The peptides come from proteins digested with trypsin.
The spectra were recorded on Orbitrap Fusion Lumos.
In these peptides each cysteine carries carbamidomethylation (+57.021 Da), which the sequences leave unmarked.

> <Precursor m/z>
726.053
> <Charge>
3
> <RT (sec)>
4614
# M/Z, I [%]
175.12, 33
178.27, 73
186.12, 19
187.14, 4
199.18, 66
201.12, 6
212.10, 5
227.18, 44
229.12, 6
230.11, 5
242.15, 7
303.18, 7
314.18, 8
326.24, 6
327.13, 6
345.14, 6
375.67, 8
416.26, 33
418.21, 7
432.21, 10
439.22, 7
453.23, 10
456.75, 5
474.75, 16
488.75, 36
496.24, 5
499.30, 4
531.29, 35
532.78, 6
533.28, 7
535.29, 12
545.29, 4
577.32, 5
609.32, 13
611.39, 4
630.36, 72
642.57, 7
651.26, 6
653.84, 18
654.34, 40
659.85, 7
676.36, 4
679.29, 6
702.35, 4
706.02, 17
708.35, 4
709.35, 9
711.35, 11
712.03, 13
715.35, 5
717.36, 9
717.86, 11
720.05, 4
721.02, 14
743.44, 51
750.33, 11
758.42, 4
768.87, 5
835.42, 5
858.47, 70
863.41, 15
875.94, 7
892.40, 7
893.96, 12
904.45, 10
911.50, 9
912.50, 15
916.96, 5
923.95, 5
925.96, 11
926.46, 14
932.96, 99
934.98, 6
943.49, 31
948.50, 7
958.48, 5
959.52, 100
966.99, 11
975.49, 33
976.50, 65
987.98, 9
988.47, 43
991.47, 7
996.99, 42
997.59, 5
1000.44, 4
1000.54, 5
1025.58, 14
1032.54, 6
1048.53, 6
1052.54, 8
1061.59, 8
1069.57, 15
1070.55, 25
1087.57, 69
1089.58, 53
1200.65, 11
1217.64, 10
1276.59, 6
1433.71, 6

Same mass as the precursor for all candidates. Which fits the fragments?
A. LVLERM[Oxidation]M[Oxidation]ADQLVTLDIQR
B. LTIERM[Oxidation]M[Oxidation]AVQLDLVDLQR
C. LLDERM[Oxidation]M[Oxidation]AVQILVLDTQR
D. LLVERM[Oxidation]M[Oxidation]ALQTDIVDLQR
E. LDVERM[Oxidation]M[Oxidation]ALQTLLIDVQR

Choose D, LLVERM[Oxidation]M[Oxidation]ALQTDIVDLQR. In terms of matched b and y ions, the counts are 12 for A, 10 for B, 5 for C, 26 for D and 7 for E.

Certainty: 99%
Peak identities:
mz,ion
175.12,y1
199.18,a2
201.12,internal VE-CO
212.10,internal QT-H2O
227.18,b2
229.12,internal VE
230.11,internal QT
242.15,internal LQ
303.18,y2
326.24,b3
327.13,internal QTD-H2O
345.14,internal QTD
416.26,y3
453.23,b7^2
488.75,b8^2
531.29,y4
535.29,y9-H2O^2
545.29,b9^2
609.32,b10^2
611.39,b5
630.36,y5
659.85,b11^2
708.35,b12-H2O^2
717.36,b12^2
717.86,b12^2 iso1
720.05,precursor-H2O^3
743.44,y6
758.42,b6
858.47,y7
893.96,y15-CH4SO^2
912.50,b8-CH4SO
916.96,y15-H2O^2
925.96,y15^2
926.46,y15^2 iso1
943.49,y16-CH4SO^2
948.50,a8
958.48,b8-H2O
959.52,y8
966.99,y16-NH3^2
975.49,y16^2
976.50,b8
1025.58,b9-CH4SO
1061.59,a9
1069.57,y9-H2O
1070.55,y9-NH3
1087.57,y9
1089.58,b9
1200.65,y10
1217.64,b10
1433.71,b12